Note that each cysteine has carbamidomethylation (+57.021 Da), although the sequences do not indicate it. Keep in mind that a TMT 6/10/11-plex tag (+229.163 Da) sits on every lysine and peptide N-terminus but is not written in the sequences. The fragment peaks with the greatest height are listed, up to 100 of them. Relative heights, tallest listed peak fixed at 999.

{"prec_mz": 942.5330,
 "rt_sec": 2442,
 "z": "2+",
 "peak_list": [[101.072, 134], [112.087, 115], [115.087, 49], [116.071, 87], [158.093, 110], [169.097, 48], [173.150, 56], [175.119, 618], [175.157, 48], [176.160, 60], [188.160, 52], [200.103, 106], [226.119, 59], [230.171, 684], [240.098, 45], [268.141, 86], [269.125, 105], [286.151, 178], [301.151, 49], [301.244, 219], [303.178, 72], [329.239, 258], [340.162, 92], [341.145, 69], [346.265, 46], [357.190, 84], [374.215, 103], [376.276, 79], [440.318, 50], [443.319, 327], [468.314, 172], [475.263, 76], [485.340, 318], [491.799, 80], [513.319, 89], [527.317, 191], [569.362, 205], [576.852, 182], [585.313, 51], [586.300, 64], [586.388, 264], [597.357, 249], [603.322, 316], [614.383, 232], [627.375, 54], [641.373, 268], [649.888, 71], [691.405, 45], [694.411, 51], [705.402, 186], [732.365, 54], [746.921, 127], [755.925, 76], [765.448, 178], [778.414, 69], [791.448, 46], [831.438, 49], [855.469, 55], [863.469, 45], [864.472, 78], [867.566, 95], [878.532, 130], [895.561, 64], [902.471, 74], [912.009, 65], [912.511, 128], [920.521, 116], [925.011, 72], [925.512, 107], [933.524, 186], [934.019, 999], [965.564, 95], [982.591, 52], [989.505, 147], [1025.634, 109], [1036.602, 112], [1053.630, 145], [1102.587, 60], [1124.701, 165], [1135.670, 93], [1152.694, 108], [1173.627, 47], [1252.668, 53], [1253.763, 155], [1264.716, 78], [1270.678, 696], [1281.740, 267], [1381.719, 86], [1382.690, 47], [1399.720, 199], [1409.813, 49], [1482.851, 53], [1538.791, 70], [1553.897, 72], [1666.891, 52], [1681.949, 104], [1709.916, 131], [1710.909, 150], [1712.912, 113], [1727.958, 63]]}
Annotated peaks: y1 +R at 175.12 | y2 +Q at 303.18 | y3 +A at 374.22 | y4 +T at 475.26 | y5 +Q at 603.32 | y6 +E at 732.37 | y7 +V at 831.44 | y8 +A at 902.47 | y9 +S at 989.51 | y10 +I at 1102.59 | y11 +A at 1173.63 | y12 +P at 1270.68 | y13 +E at 1399.72 | y14^2+ +R at 778.41 | b1 +V at 329.24 | b2 +R at 485.34 | b3 +E at 614.38 | b6 +PAI at 895.56 | b7 +S at 982.59 | b7^2+ at 491.80 | b8 +A at 1053.63 | b8^2+ at 527.32 | b9 +V at 1152.69 | b9^2+ at 576.85 | b10 +E at 1281.74 | b10^2+ at 641.37 | b11^2+ +Q at 705.40 | b12^2+ +T at 755.93 | b13^2+ +A at 791.45 | b14^2+ +Q at 855.47 | y1-17 at 158.09 | y2-17 at 286.15 | y3-17 at 357.19 | y5-18 at 585.31 | y5-17 at 586.30 | y12-18 at 1252.67 | y13-18 at 1381.72 | y13-17 at 1382.69 | y14-17 at 1538.79 | b2-17 at 468.31 | b3-17 at 597.36 | b4-17 at 694.41 | b5-17 at 765.45 | b6-17 at 878.53 | b7-17 at 965.56 | b8-17 at 1036.60 | b9-17 at 1135.67 | b10-17 at 1264.72 | b12-18^2+ at 746.92 | a1 at 301.24 | a3 at 586.39 | a6 at 867.57 | a8 at 1025.63 | a9 at 1124.70 | p-18^2+ at 933.52 | p-17^2+ at 934.02 | PA internal at 169.10 | AQ internal at 200.10 | QTA internal at 301.15 | immonium Q at 101.07 | immonium R-17 at 112.09 | cleaved tag at 230.17
Shortlist:
1. VREPAISAVEQTAQR - confident
Calculated monoisotopic mass: 1883.0428 Da
Precursor error: +4.6 ppm
Matched intensity: 76%
From protein: Titin (Ttn, A2ASS6)
Taxon: Mus musculus
Precursor neutral mass: 1883.051 Da
Residues whose order the peaks leave open: none

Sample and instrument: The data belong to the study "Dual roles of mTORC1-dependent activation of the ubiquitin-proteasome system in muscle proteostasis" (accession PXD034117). Species sampled: Mus musculus. Sample conditions: material: skeletal muscle. The peptides result from digestion with trypsin. The measurements were made on Q Exactive HF.